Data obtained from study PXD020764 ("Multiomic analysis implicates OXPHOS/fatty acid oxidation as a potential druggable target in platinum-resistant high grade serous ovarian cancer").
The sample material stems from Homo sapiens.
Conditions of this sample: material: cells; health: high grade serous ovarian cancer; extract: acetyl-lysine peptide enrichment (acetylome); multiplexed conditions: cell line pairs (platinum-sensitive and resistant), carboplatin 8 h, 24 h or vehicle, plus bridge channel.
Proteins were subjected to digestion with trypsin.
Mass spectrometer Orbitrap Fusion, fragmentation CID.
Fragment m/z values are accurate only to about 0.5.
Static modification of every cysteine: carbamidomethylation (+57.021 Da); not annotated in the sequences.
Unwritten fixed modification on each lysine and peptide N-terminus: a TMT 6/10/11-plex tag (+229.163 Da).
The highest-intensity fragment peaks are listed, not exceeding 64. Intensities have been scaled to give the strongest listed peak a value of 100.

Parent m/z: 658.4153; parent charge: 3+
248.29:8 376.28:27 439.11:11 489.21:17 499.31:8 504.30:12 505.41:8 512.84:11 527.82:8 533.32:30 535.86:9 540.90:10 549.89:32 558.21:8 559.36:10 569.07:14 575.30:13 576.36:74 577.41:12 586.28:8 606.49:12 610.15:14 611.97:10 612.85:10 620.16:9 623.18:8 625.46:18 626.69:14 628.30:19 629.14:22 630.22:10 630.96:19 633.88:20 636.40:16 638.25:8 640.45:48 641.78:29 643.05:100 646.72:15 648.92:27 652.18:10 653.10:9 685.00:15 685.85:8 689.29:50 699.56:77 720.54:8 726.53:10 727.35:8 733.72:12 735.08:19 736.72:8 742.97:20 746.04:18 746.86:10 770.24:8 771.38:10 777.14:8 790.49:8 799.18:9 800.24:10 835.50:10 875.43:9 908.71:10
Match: LRASILNTWISLK
Confidence: high
Other contenders: n/a
Mods: only the fixed ones
Cleavages seen: 6 of 12
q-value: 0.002
From protein: Bifunctional phosphoribosylaminoimidazole carboxylase/phosphoribosylaminoimidazole succinocarboxamide synthetase (PAICS, P22234)
Residues: 402-414
Order not shown by the fragments: L1-I5, L6-T8
Explained peaks: 643.05 = b_9++, 699.56 = b_10++, 576.36 = y_3, 689.29 = y_4, 549.89 = b_8++, 376.28 = y_1, 742.97 = b_11++, 489.21 = y_2, 577.41 = y_3 isotope, 875.43 = y_5, 790.49 = b_12-H2O++, 770.24 = b_5